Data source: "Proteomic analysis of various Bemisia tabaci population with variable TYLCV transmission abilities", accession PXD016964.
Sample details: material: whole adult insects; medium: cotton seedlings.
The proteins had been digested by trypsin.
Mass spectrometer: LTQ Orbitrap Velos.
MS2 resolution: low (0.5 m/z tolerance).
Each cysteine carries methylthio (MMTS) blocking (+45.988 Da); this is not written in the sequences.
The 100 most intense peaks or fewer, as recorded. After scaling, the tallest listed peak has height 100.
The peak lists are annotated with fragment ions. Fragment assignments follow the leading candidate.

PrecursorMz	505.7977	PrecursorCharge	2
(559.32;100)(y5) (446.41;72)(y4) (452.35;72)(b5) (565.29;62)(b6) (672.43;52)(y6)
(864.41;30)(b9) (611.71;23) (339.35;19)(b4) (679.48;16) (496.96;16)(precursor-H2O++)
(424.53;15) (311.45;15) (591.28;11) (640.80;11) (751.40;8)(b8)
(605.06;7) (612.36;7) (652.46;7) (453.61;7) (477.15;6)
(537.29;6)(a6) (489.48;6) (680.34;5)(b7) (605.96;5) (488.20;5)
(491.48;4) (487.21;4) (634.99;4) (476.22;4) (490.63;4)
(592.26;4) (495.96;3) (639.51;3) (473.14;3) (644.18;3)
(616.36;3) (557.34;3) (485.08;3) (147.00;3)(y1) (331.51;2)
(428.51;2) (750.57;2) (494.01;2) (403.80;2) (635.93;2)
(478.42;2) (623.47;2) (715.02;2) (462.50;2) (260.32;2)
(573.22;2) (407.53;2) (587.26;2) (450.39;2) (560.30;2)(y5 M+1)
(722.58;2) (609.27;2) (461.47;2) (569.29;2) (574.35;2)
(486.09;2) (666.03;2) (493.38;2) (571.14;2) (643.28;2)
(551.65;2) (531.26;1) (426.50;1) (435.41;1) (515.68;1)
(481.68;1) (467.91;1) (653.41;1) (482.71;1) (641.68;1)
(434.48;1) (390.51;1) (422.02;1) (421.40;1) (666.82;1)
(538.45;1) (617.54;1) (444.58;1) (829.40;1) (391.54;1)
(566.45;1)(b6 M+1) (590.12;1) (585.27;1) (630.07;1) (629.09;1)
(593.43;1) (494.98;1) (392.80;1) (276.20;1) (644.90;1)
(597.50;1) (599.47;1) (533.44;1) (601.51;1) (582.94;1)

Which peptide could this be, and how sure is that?
[Gln->pyro-Glu]-QGGLLIDAIK [0.99]